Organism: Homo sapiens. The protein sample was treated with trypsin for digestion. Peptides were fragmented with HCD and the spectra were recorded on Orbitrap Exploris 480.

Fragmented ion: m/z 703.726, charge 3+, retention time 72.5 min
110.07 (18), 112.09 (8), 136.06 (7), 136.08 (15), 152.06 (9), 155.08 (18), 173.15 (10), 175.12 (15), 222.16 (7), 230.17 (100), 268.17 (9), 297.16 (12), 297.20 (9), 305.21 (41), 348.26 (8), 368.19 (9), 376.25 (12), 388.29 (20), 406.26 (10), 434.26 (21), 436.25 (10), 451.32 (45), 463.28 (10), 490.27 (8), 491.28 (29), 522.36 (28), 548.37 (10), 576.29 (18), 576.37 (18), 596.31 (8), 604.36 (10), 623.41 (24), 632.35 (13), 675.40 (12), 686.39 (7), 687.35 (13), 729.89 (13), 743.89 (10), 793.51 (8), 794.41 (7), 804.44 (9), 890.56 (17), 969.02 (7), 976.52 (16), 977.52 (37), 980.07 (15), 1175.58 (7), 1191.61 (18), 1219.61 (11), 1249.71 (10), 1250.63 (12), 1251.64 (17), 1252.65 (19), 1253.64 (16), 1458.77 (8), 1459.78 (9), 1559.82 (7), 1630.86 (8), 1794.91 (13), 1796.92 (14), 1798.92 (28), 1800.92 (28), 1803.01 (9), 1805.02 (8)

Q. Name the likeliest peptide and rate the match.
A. [TMTpro]-MGRPEGEGTPGLTAK[TMTpro]
Match confidence: 99%
Close rivals: nothing close

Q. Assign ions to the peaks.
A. 112.09: immonium R-NH3, 305.21: cleaved tag, 436.25: b1, 451.32: y1, 522.36: y2, 623.41: y3, 632.35: b3-NH3, 687.35: b11++, 743.89: b12++, 793.51: y5, 794.41: b13++, 890.56: y6, 1191.61: a9, 1219.61: b9

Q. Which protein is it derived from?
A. Protein Hook homolog 2 (HOOK2, Q96ED9), residues 222 to 236.

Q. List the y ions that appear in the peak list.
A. y1, y2, y3, y5 and y6.